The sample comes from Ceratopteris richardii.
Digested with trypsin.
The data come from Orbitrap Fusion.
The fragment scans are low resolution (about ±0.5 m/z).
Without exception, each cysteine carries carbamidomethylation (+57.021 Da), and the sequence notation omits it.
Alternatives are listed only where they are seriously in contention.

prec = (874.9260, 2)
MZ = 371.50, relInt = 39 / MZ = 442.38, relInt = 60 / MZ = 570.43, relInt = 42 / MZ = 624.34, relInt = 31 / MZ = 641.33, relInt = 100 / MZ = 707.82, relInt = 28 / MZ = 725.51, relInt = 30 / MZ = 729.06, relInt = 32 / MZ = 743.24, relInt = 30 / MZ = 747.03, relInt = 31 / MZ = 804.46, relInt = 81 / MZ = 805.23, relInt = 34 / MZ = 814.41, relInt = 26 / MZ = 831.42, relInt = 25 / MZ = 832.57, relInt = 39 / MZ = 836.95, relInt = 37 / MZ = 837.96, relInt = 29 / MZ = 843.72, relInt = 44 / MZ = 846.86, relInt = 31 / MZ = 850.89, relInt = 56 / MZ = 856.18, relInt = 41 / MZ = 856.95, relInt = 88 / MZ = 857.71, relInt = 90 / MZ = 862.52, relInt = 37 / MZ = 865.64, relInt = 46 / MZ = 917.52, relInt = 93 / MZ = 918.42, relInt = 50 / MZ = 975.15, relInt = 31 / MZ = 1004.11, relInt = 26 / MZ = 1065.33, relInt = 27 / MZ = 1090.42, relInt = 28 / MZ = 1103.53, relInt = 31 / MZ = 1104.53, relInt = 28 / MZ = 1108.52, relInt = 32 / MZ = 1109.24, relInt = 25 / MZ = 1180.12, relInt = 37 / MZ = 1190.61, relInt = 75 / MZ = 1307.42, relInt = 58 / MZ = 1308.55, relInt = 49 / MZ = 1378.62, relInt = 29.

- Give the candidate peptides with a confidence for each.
  1) LEDSNSGELYAQAPVR (very high)

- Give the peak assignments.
  371.50 is y3; 442.38 is y4; 570.43 is y5; 641.33 is y6; 804.46 is y7; 917.52 is y8; 1103.53 is y10; 1190.61 is y11; 1108.52 is b10; 1307.42 is b12; 1378.62 is b13; 814.41 is b8-18; 1090.42 is b10-18; 865.64 is parent-18^2; 918.42 is y8 iso1; 1104.53 is y10 iso1; 1308.55 is b12 iso1

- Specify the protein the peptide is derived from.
  NECAP PHear domain-containing protein (KP509_09G005900, A0A8T2U4V8), residues 66 to 81.

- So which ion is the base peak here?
  The signal at m/z 641.33 corresponds to y6, namely the last 6 residues (AQAPVR), charge 1+.

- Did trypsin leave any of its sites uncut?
  Missed cleavages: none.